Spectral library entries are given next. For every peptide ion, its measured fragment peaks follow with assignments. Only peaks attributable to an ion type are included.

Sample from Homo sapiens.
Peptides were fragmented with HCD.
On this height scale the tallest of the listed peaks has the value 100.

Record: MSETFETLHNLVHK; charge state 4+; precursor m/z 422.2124
BEGIN PEAKS
747.424   22 y6
669.859   8 y11²⁺
619.336   12 y10²⁺
610.366   21 y5
545.802   19 y9²⁺
536.797   32 y9-H2O²⁺
481.283   24 y8²⁺
464.262   11 internal-HNLV
449.168   18 b4
431.159   13 b4-H2O
430.758   10 y7²⁺
374.215   26 y6²⁺
348.122   9 b3
330.110   12 b3-H2O
318.128   14 internal-SET
300.118   14 internal-SET-H2O
284.171   22 y2
266.160   16 y2-H2O
249.122   7 internal-TF
221.128   11 internal-TF-CO
219.079   14 b2
217.081   16 internal-SE
191.084   8 a2
189.086   16 internal-SE-CO
147.112   19 y1
130.086   12 y1-NH3
129.102   16 y1-H2O
120.081   100 imm F
110.071   37 imm H
END PEAKS
Match confidence: 99%

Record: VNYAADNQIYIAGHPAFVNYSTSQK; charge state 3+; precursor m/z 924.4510
BEGIN PEAKS
1782.848   17 y16
1507.747   27 y14 iso1
1506.733   21 y14
1435.688   28 y13
1279.607   18 y23²⁺
1241.609   88 y11
1198.588   61 y22²⁺ iso1
1198.096   36 y22²⁺
1162.570   43 y21²⁺
1127.546   42 y10-NH3
1127.036   22 y20²⁺
1070.031   22 y19²⁺ iso1
1069.526   14 y19²⁺
948.990   27 y17²⁺ iso1
948.484   20 y17²⁺
926.452   22 y8
891.944   21 y16²⁺
827.385   13 y7
377.181   46 b3
358.135   9 internal-DNQ
349.148   18 internal-NYA
278.112   17 internal-NY
250.117   14 internal-NY-CO
214.118   100 b2
197.092   22 b2-NH3
END PEAKS
Match confidence: 99%

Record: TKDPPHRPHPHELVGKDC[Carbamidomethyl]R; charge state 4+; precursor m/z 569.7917
BEGIN PEAKS
976.487   25 y8
917.965   26 y15²⁺
869.438   10 y14²⁺
847.445   26 y7
734.361   33 y6
722.384   41 internal-PPHRPH
644.663   87 y16³⁺
635.292   48 y5
625.330   11 internal-PHRPH
612.312   26 y15³⁺
605.803   24 y10²⁺
477.244   9 b12³⁺
450.175   10 y3
364.161   11 internal-PHE
345.177   33 b3
335.149   100 y2
327.166   11 b3-H2O
235.119   23 internal-PH
230.150   22 b2
212.139   9 b2-H2O
175.119   11 y1
END PEAKS
Match confidence: 98%

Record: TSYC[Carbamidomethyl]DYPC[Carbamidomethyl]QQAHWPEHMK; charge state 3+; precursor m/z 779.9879
BEGIN PEAKS
1548.663   12 y12
1163.538   8 y9
1075.434   12 y16²⁺
1035.470   8 y8
993.906   36 y15²⁺
964.448   20 y7
913.887   32 y14²⁺
856.375   41 y13²⁺
827.387   24 y6
774.844   100 y12²⁺
766.337   9 y12-NH3²⁺
765.833   6 y12-H2O²⁺
726.313   8 y11²⁺
722.297   11 internal-PC[Carbamidomethyl]QQAH
641.306   58 y5
627.209   6 b5
623.296   6 y5-H2O
585.244   8 internal-PC[Carbamidomethyl]QQA
514.206   6 internal-PC[Carbamidomethyl]QQ
439.127   36 internal-YC[Carbamidomethyl]D
415.211   21 y3
386.150   8 internal-PC[Carbamidomethyl]Q
364.160   6 internal-PEH
334.139   24 b3-H2O
324.101   14 internal-YC[Carbamidomethyl]
278.153   12 y2
276.065   21 internal-C[Carbamidomethyl]D
269.105   6 internal-HM
258.090   6 internal-PC[Carbamidomethyl]
251.102   7 internal-SY
223.107   13 internal-SY-CO
189.087   16 b2
161.092   21 a2
END PEAKS
Match confidence: 99%

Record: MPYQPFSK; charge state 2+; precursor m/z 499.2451
BEGIN PEAKS
866.441   70 y7
769.390   47 y6
606.326   14 y5
589.301   27 y5-NH3
588.316   14 y5-H2O
520.223   6 b4
478.267   100 y4
460.257   7 y4-H2O
433.725   81 y7²⁺
392.163   8 b3
389.182   26 internal-PYQ
381.214   6 y3
332.161   5 internal-PFS
292.129   8 internal-YQ
261.124   15 internal-PY
245.129   5 internal-PF
234.146   19 y2
233.129   24 internal-PY-CO
229.099   6 b2
217.135   5 internal-PF-CO
216.135   5 y2-H2O
201.105   11 a2
147.113   12 y1
136.076   23 imm Y
130.087   7 y1-NH3
129.103   22 y1-H2O
120.081   11 imm F
END PEAKS
Match confidence: 99%